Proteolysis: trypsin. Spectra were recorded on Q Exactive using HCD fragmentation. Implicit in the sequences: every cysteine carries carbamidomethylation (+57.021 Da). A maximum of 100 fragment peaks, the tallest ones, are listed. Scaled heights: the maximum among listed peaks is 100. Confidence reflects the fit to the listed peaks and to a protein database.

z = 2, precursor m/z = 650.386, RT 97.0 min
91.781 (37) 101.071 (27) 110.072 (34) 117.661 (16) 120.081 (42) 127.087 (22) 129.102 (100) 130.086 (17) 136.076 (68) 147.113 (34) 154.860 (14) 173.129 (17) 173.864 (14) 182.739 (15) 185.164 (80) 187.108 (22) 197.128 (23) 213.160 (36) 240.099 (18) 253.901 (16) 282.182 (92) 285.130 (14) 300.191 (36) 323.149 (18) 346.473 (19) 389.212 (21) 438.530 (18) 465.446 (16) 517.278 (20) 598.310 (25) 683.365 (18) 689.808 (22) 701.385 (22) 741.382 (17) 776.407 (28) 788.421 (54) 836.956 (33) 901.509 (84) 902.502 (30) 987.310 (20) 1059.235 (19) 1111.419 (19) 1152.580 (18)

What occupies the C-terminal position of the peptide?
K, that is, lysine.

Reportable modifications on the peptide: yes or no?
No, none.

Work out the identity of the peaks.
imm. Q at 101.071 | y1-H2O at 129.102 | y1-NH3 at 130.086 | y1 at 147.113 | b2 at 187.108 | b3-H2O at 282.182 | b3 at 300.191 | y4 at 389.212 | y5 at 517.278 | y7 at 701.385 | y8 at 788.421 | y9 at 901.509

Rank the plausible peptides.
VSLVLSALQAGNK [very high]

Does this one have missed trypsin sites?
Zero missed sites.

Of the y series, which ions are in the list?
y1, y4, y5, y7, y8 and y9.

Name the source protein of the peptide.
Talin-2 (Tln2, Q71LX4), residues 1873 to 1885.

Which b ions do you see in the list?
b2 and b3.